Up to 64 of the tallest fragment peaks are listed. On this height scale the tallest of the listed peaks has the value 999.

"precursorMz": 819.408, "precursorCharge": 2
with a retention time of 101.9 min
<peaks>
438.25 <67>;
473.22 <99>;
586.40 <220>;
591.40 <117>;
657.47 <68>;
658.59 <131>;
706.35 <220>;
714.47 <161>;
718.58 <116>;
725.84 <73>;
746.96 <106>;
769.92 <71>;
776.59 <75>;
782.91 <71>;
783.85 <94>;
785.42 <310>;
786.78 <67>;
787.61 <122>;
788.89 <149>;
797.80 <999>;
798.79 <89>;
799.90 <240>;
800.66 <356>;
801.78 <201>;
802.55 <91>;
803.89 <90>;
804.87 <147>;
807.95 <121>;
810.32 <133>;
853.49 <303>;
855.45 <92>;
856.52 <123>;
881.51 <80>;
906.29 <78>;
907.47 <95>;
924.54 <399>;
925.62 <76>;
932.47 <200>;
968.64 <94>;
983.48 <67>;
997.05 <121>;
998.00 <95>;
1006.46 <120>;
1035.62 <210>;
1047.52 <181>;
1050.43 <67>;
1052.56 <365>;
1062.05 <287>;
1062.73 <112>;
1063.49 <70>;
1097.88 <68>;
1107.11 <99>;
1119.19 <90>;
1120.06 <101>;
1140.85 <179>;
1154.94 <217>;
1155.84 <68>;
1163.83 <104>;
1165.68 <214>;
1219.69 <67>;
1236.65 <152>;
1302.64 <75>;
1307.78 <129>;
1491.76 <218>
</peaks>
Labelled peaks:
591.40 → y4
706.35 → y5
853.49 → y6
924.54 → y7
1052.56 → y8
1165.68 → y9
1236.65 → y10
1307.78 → y11
718.58 → y12 2+
783.85 → y13 2+
473.22 → b5
586.40 → b6
714.47 → b7
785.42 → b8
932.47 → b9
1047.52 → b10
1491.76 → b13
907.47 → y7-NH3
1219.69 → y10-NH3
1302.64 → b12-H2O
810.32 → precursor-H2O 2+
925.62 → y7 isotope
Rank 1: AMQAALQAFDSWK[Carbamyl]K (90%)
PTMs: carbamylation on K13
Explained intensity: 40%
Backbone bonds with an ion: 11 of 13
Protein match: 1-pyrroline-5-carboxylate dehydrogenase (rocA, P39634)
Residues: 78-91
Organism: Bacillus subtilis
Neutral mass: 1636.801 Da
Order not fixed by the main ion series: S11-K13

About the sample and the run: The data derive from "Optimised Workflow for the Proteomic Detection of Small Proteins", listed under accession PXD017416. Sample origin: Bacillus subtilis subsp. subtilis str. 168. Digested with trypsin. How were the ions fragmented? By CID. Low-resolution MS/MS; allow 0.5 m/z on fragment masses.